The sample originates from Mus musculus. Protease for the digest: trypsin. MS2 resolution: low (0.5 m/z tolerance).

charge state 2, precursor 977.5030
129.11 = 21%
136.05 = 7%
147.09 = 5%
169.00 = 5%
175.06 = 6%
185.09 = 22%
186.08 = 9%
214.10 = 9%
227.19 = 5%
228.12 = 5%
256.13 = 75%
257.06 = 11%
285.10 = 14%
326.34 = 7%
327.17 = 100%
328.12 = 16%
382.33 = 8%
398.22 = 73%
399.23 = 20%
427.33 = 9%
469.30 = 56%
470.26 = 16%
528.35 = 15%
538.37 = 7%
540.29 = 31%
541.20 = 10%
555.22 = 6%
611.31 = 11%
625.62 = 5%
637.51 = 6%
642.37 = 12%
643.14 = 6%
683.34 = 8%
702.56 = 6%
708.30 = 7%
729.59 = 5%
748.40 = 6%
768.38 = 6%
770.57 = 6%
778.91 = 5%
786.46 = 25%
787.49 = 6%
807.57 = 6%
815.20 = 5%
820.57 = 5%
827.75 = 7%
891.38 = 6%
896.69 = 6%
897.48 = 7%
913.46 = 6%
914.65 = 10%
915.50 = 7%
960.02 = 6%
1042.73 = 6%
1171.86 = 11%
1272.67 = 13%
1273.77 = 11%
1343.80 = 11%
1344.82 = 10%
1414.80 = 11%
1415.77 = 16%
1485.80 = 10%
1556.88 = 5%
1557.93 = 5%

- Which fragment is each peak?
  147.09: y1, 528.35: y5, 642.37: y6, 729.59: y7, 786.46: y8, 914.65: y9, 1272.67: y12, 1343.80: y13, 1414.80: y14, 1485.80: y15, 1556.88: y16, 778.91: y16^2+, 185.09: b2, 256.13: b3, 327.17: b4, 398.22: b5, 469.30: b6, 540.29: b7, 611.31: b8, 129.11: y1-H2O, 768.38: y8-H2O, 897.48: y9-NH3, 399.23: b5 iso1, 470.26: b6 iso1, 541.20: b7 iso1, 787.49: y8 iso1, 915.50: y9 iso1, 1273.77: y12 iso1, 1344.82: y13 iso1, 1557.93: y16 iso1

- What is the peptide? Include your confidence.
  - [Acetyl]-AAAAAAAAATEQQGSNGPVKK: 99%

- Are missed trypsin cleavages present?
  The sequence shows 1: after K20.

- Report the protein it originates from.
  Beta-sarcoglycan (Sgcb, P82349), residues 2 to 22.